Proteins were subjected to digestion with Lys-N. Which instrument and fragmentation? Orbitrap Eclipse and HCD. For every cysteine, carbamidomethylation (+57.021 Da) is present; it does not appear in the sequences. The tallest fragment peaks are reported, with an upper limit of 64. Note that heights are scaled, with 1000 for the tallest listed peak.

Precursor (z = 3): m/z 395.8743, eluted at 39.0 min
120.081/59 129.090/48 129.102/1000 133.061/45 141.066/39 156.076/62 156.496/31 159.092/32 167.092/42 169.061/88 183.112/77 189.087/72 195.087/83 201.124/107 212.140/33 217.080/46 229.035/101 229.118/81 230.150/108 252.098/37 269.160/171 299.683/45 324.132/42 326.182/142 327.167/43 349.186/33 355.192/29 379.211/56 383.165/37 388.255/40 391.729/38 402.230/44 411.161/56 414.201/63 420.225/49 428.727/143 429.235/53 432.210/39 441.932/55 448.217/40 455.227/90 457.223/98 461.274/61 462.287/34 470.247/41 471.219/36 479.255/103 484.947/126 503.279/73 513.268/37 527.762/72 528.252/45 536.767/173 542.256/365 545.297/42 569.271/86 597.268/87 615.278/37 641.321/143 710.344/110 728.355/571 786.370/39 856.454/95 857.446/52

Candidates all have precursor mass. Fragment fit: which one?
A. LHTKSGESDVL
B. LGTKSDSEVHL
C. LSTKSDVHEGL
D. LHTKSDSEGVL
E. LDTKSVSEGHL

Chosen: E (LDTKSVSEGHL). Matched b and y ions stand at 2 for A, 4 for B, 4 for C, 2 for D and 13 for E.

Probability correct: 99%
Peak labels: 167.092 is GH-CO internal, 189.087 is DT-CO internal, 195.087 is GH internal, 201.124 is a2, 212.140 is TK-H2O internal, 217.080 is DT internal, 229.118 is b2, 230.150 is TK internal, 269.160 is y2, 324.132 is EGH internal, 326.182 is y3, 411.161 is SEGH internal, 428.727 is y8^2, 432.210 is DTKS internal, 455.227 is y4, 470.247 is y9-H2O^2, 479.255 is y9^2, 527.762 is b10^2, 528.252 is y10-NH3^2, 536.767 is y10^2, 542.256 is y5, 545.297 is b5, 641.321 is y6, 710.344 is y7-H2O, 728.355 is y7, 856.454 is y8